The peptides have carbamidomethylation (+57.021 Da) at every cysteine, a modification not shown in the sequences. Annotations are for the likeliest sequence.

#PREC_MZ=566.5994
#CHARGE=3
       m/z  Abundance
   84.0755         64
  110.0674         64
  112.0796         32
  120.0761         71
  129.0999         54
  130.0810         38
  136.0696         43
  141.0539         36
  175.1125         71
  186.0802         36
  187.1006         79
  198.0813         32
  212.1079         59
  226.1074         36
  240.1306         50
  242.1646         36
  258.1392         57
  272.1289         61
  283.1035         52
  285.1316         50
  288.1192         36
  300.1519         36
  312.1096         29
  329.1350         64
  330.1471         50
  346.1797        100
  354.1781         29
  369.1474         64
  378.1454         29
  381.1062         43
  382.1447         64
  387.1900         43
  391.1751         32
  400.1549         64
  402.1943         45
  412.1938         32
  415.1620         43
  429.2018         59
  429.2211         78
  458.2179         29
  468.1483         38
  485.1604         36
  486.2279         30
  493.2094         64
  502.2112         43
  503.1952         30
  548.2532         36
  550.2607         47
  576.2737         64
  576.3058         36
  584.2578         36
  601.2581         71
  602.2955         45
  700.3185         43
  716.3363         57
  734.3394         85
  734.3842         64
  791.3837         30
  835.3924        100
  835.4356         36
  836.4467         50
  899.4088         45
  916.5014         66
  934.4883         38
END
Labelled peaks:
m/z 346.1797: y3 +GNR
m/z 493.2094: y4 +M[Oxidation]
m/z 899.4088: y8
m/z 486.2279: b5
m/z 601.2581: b6 +D
m/z 700.3185: b7 +V
m/z 272.1289: y2-NH3
m/z 391.1751: y7-NH3^2
m/z 354.1781: b4-H2O
Candidates, best first: {"VSGQNDVVTGTFM[Oxidation]GNR": "90%"}
Error: -4.4 ppm
Backbone bonds with an ion: 6 of 15
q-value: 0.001
Species: Bacillus subtilis

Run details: Source species: Bacillus subtilis. Conditions of this sample: extract: phosphopeptide enrichment. Proteins were cut into peptides with trypsin. Recorded on TripleTOF 5600.